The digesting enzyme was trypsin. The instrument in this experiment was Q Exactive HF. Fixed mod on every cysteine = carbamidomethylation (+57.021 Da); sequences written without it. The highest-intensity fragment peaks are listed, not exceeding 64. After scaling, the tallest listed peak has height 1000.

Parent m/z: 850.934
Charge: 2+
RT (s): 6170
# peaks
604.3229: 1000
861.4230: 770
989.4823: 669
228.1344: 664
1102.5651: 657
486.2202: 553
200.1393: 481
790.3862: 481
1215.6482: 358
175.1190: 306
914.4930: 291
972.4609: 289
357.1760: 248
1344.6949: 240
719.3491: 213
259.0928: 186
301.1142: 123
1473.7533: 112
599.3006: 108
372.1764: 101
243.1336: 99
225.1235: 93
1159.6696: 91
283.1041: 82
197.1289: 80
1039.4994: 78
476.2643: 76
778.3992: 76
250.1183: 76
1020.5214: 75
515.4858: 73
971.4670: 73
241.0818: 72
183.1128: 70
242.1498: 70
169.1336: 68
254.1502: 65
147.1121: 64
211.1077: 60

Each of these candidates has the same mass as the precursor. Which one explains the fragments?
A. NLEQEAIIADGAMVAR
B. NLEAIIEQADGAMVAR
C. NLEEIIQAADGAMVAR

Option C, NLEEIIQAADGAMVAR. Matching the b and y ions to the spectrum gives 9 for A, 9 for B and 14 for C.

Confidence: 99%
Interpreted peaks: 604.32 y6; 861.42 y9; 989.48 y10; 228.13 b2; 1102.57 y11; 486.22 b4; 200.14 a2; 790.39 y8; 1215.65 y12; 175.12 y1; 972.46 y10-17; 357.18 b3; 1344.69 y13; 719.35 y7; 259.09 EE internal; 599.30 b5; 372.18 LEE internal; 243.13 LE internal; 225.12 LE-18 internal; 476.26 y4; 971.47 y10-18; 241.08 EE-18 internal; 242.15 IQ internal; 211.11 b2-17